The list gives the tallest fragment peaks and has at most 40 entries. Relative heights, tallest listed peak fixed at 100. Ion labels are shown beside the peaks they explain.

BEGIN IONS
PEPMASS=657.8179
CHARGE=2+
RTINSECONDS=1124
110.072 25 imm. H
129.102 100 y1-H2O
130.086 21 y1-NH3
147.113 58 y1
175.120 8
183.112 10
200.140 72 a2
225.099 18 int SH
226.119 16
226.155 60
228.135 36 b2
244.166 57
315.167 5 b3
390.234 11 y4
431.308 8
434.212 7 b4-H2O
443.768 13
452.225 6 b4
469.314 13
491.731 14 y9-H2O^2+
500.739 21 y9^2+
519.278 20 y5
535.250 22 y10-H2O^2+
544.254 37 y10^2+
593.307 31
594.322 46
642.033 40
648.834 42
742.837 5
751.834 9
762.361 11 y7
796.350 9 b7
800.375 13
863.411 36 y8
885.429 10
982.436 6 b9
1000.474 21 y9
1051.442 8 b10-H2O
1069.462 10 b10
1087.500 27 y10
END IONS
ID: NLSHTQDEGSVK [0.99]
Modifications: none
Elemental formula: C53H87N17O22
Calculated mass: 1313.6212 Da
Intensity explained: 61%
Neutral mass: 1313.621 Da
Order not shown by the fragments: N1-L2, Q6-D7

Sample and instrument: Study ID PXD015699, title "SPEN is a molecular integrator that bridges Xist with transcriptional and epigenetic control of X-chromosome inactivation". The biological material was derived from Mus musculus. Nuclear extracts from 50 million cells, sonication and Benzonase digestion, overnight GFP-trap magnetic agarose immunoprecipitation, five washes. Experimental condition: material: nuclear extract; extract: GFP-trap immunoprecipitate. Digested with trypsin. MS instrument: Q Exactive HF-X | fragmentation: HCD.